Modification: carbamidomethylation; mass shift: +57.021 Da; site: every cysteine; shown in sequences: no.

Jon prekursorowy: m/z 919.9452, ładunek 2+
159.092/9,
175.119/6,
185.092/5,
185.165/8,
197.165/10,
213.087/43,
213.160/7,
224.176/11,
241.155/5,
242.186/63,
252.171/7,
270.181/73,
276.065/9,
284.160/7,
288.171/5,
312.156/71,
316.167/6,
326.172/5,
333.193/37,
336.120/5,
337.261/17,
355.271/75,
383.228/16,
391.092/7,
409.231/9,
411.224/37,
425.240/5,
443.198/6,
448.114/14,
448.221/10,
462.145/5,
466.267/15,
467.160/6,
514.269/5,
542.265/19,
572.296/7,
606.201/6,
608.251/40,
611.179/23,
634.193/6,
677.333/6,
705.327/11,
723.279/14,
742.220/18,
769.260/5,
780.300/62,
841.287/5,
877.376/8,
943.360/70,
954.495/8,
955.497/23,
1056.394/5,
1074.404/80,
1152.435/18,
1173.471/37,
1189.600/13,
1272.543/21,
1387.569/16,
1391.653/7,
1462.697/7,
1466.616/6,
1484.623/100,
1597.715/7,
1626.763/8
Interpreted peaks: Imm-W at 159.092, int PD-CO at 185.092, int PD at 213.087, b2-H2O+ at 224.176, b2+ at 242.186, int DC at 276.065, int PDV at 312.156, y2-NH3+ at 316.167, int IPD at 326.172, y2+ at 333.193, int YGD at 336.120, b3-H2O+ at 337.261, b3+ at 355.271, int DCD at 391.092, int PDVV at 411.224, int IPDV at 425.240, int GDCD at 448.114, y3+ at 448.221, int CDW at 462.145, int MYGD at 467.160, int PDVVM at 542.265, y4+ at 608.251, int PDVVMY at 705.327, y5+ at 723.279, y6+ at 780.300, y7+ at 943.360, y8-H2O+ at 1056.394, y8+ at 1074.404, y9+ at 1173.471, y10+ at 1272.543, y11+ at 1387.569, y12-H2O+ at 1466.616, y12+ at 1484.623, y13+ at 1597.715
Suggested sequence: IKIPDVVMYGDCDWK - firm
Mods: only the fixed ones
Chemical formula: C83H127N19O24S2
Calculated monoisotopic mass: 1837.8743 Da
Bonds covered: 12 of 14
Order not shown by the fragments: I1-K2, W14-K15

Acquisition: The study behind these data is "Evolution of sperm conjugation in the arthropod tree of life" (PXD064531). Sample details: organism: Cuerna striata; material: spermatostyles (pooled from several males); extract: SDS-PAGE gel slice, in-gel tryptic digest; fraction: gel slice 2. Proteins were digested with trypsin. Measured on Orbitrap Fusion Lumos.